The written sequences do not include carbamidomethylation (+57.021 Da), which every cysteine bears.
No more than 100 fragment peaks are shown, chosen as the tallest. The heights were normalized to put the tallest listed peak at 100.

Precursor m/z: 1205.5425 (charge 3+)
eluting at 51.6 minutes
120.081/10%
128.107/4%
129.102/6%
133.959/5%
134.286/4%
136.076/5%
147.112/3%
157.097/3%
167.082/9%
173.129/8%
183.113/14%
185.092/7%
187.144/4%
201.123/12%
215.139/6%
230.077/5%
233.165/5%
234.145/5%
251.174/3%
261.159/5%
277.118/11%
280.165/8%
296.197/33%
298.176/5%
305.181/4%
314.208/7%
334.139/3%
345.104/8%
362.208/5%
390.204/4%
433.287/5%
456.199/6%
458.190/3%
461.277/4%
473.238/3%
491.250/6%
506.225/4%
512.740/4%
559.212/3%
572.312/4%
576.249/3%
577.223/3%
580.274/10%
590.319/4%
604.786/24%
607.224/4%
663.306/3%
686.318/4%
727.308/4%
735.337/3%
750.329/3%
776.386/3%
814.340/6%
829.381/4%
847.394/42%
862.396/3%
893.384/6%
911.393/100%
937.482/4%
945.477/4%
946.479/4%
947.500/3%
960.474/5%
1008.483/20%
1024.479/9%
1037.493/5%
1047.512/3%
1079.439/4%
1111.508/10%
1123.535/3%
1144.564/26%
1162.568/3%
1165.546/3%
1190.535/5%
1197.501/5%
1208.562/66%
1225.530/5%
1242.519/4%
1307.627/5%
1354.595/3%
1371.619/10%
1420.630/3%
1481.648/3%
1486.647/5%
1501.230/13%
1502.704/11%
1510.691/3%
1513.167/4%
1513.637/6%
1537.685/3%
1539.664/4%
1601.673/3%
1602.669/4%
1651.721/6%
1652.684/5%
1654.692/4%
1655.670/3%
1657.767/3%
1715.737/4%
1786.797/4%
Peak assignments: 147.112 (y1), 234.145 (y2), 305.181 (y3), 580.274 (y5), 727.308 (y6), 814.340 (y7), 911.393 (y8), 456.199 (y8^2), 1024.479 (y9), 512.740 (y9^2), 1111.508 (y10), 1208.562 (y11), 604.786 (y11^2), 1371.619 (y12), 686.318 (y12^2), 1486.647 (y13), 1601.673 (y14), 1715.737 (y15), 1225.530 (y21^2), 1513.167 (y26^2), 201.123 (b2), 314.208 (b3), 461.277 (b4), 590.319 (b5), 776.386 (b7), 1037.493 (b9), 1165.546 (b10), 1510.691 (b13), 1657.767 (b14), 829.381 (b14^2), 1786.797 (b15), 129.102 (y1-18), 506.225 (y4-17), 663.306 (y6-64), 847.394 (y8-64), 893.384 (y8-18), 960.474 (y9-64), 1047.512 (y10-64), 1144.564 (y11-64), 1190.535 (y11-18), 1307.627 (y12-64), 1354.595 (y12-17), 1651.721 (y15-64), 183.113 (b2-18), 296.197 (b3-18), 572.312 (b5-18), 1537.685 (b27-18^2), 173.129 (a2), 157.097 (int. PS-28), 167.082 (int. PS-18), 185.092 (int. PS), 187.144 (int. TL-28), 215.139 (int. TL), 230.077 (int. ND), 233.165 (int. LF-28), 261.159 (int. LF), 277.118 (int. FE), 280.165 (int. PSL-18), 298.176 (int. PSL), 334.139 (int. FEG), 345.104 (int. NDD), 362.208 (int. TLF), 390.204 (int. LFE), 458.190 (int. LNDD), 491.250 (int. TLFE), 120.081 (imm(F)), 136.076 (imm(Y)), 1602.669 (y14+i)
ID: VTLFEGENFQGCKFELNDDYPSLPSM[Oxidation]GW[Dioxidation]ASK
Match confidence: fairly confident
Lower-ranked matches: none
Calculated monoisotopic mass: 3613.6018 Da
Precursor mass error: +1.1 ppm
Share of listed intensity explained: 81%
Bond coverage: 24 of 30
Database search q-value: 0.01
Protein: Beta-crystallin A2 (CRYBA2, P26444)
Residues: 108-138
Protein's organism: Bos taurus
Neutral mass: 3613.606 Da
Order taken from the database: V1-T2, G6-E7, N8-F9, G11-K13, G27-W28

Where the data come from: The material is from Bos taurus. Laser capture microdissection of three cortical regions; soluble and insoluble fractions prepared; reduction, alkylation, Lys-C/trypsin digestion; LC-MS/MS on Q Exactive Plus. The digest was prepared with trypsin. Spectra were acquired by HCD fragmentation; the instrument was Q Exactive Plus.